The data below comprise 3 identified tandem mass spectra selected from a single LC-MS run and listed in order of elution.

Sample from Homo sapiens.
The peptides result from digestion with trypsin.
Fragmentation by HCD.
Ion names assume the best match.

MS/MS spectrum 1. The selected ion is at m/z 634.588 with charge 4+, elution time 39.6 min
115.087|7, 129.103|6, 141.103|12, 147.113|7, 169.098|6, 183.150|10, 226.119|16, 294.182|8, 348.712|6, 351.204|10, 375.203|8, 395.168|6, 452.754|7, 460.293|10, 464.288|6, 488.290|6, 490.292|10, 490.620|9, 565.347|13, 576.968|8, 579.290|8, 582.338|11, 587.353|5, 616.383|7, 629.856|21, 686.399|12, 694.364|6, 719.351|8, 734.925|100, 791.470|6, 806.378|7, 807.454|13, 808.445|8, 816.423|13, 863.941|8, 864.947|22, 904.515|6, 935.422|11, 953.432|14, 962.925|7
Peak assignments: {"y5": 565.347, "y12++": 629.856, "y13++": 686.399, "y14++": 734.925, "y15++": 791.470, "b3": 395.168, "b5": 579.290, "b9": 953.432, "b7-H2O": 719.351, "b8-H2O": 806.378, "b9-H2O": 935.422, "int. PA-CO": 141.103, "int. PA": 169.098, "int. PQ": 226.119, "int. PPV": 294.182}
Likeliest peptide: EHQLASASELPLGSRPAPQPPVPR selected as M+1, 90%
Mods: none
Matched intensity: 54%
Order not fixed by the main ion series: E1-Q3, L4-A5, S6-E9, G13-Q19, P20-R24

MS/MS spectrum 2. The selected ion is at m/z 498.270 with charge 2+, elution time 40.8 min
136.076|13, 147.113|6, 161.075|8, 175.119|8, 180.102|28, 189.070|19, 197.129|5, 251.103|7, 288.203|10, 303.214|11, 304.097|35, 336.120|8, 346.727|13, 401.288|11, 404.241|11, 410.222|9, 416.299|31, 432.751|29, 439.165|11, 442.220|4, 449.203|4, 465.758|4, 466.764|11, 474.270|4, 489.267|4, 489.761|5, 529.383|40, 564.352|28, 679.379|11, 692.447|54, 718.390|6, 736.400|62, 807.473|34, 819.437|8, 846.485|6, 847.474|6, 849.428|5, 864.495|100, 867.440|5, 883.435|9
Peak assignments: {"y1": 147.113, "y2": 303.214, "y3": 416.299, "y4": 529.383, "y5": 692.447, "y5++": 346.727, "y6": 807.473, "y6++": 404.241, "y7": 864.495, "y7++": 432.751, "b2": 189.070, "b3": 304.097, "b7": 849.428, "y7-NH3": 847.474, "a2": 161.075, "precursor-H2O++": 489.267, "precursor-NH3++": 489.761, "int. GN[+0.9840]Y": 336.120, "int. GN[+0.9840]YL": 449.203, "Y immonium": 136.076}
Likeliest peptide: MGN[+0.9840]YLLRK, 99%
Mods: deamidation on N3
Matched intensity: 64%
Order not fixed by the main ion series: none

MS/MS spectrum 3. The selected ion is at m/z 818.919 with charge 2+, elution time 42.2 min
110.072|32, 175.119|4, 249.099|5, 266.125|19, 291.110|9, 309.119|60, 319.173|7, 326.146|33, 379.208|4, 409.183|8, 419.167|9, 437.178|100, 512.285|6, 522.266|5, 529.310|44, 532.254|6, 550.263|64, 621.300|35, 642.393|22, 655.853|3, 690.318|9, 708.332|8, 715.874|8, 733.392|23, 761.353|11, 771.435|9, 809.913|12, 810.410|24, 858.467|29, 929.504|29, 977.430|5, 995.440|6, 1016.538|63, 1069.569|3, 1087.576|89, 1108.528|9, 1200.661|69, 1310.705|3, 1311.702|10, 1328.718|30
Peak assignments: {"y1": 175.119, "y3": 319.173, "y5": 529.310, "y6": 642.393, "y7": 771.435, "y8": 858.467, "y9": 929.504, "y10": 1016.538, "y11": 1087.576, "y12": 1200.661, "y13": 1328.718, "y14++": 733.392, "b2": 309.119, "b3": 437.178, "b4": 550.263, "b5": 621.300, "b6": 708.332, "b9": 995.440, "b10": 1108.528, "y5-NH3": 512.285, "y11-H2O": 1069.569, "y13-H2O": 1310.705, "y13-NH3": 1311.702, "y13-H2O++": 655.853, "b2-H2O": 291.110, "b3-H2O": 419.167, "b4-H2O": 532.254, "b6-H2O": 690.318, "b7-H2O": 761.353, "b9-H2O": 977.430, "a3": 409.183, "a4": 522.266, "precursor-H2O++": 809.913, "precursor-NH3++": 810.410, "int. HQ": 266.125, "int. HQL": 379.208, "H immonium": 110.072}
Likeliest peptide: [+42.0106]-EHQLASASELPLGSR, 99%
Mods: acetylation on the N-terminus
Matched intensity: 95%
Order not fixed by the main ion series: P11-L12, G13-S14